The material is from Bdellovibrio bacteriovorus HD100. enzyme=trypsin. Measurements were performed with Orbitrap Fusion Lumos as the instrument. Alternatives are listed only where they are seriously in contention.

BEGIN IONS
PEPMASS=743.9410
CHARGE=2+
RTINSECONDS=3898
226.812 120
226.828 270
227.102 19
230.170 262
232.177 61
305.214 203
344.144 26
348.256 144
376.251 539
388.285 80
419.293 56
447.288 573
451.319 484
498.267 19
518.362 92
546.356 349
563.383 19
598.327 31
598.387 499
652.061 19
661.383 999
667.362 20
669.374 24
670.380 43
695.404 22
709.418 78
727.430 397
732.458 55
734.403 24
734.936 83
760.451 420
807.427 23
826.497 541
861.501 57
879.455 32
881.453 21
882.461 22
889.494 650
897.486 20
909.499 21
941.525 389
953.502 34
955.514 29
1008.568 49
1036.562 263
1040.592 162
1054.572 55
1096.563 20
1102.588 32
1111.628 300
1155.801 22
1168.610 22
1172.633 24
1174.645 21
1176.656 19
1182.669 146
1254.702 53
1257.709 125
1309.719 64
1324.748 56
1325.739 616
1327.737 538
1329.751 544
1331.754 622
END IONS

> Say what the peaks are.
305.214,cleaved tag
344.144,int. DVE
348.256,a1
376.251,b1
419.293,a2
447.288,b2
451.319,y1
518.362,a3
546.356,b3
598.387,y2
661.383,b4
709.418,y3-H2O
727.430,y3
732.458,a5
734.936,parent-H2O(2+)
760.451,b5
826.497,y4
861.501,a6
889.494,b6
941.525,y5
1008.568,a7
1036.562,b7
1040.592,y6
1111.628,y7

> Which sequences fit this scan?
[TMTpro]-AAVDVEFK[TMTpro] 99%

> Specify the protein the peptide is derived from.
Glycine--tRNA ligase (glyQS, Q6MNT9), residues 251 to 258.

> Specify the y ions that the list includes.
y1, y2, y3, y4, y5, y6 and y7.

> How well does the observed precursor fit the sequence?
Error -0.9 ppm vs. calculated m/z 743.9417.

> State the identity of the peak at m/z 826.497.
It is y4 at m/z 826.497: the last 4 residues (VEFK), charge 1+.